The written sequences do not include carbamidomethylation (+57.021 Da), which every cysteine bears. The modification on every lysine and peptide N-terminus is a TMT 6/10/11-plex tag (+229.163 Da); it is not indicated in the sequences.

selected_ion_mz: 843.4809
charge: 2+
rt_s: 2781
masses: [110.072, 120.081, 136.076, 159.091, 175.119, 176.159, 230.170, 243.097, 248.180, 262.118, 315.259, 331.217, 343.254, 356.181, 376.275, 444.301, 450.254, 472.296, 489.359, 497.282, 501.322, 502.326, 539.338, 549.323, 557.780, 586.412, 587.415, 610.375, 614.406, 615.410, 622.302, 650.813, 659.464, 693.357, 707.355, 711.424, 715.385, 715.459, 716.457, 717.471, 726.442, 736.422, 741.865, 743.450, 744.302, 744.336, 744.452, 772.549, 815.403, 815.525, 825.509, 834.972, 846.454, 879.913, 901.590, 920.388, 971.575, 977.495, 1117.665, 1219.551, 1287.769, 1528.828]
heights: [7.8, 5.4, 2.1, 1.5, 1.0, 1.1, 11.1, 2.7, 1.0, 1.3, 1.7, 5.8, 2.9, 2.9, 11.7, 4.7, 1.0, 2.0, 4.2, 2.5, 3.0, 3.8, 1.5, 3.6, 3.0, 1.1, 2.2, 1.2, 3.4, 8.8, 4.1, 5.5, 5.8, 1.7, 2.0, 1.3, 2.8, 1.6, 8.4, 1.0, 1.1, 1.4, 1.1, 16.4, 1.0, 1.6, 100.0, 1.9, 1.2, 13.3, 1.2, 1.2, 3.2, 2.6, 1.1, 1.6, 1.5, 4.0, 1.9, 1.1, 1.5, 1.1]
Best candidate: IEQDFLTAYK, 90%
Modifications: only the fixed ones; Molecular formula: C73[13C]8H126N14[15N]2O22
Labelled peaks:
y1	376.275
y2	539.338
y3	610.375
y4	711.424
y6	971.575
b1	343.254
b2	472.296
b4	715.385
a1	315.259
a2	444.301
precursor-NH3^2+	834.972
immonium F	120.081
immonium Y	136.076
intact tag	230.170
Probable second peptide in the scan: GYVPAEMHEGLSEEIGLIK (3+, m/z 844.13): b2 450.254, y2 489.359, b3 549.323, y4 659.464, y5 772.549, b6 846.454, y6 901.590, b7 977.495, y8 1117.665, y10 1287.769

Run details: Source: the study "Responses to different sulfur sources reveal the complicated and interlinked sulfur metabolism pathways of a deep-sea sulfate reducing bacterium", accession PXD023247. Sample from Oceanidesulfovibrio marinus. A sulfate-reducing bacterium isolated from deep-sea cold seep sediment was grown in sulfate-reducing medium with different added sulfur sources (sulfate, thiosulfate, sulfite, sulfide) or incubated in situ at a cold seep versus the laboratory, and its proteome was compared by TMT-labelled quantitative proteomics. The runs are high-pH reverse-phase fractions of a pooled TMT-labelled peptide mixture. The protein sample was treated with trypsin for digestion. The fragmentation method was HCD, and the measurements were made on Q Exactive Plus.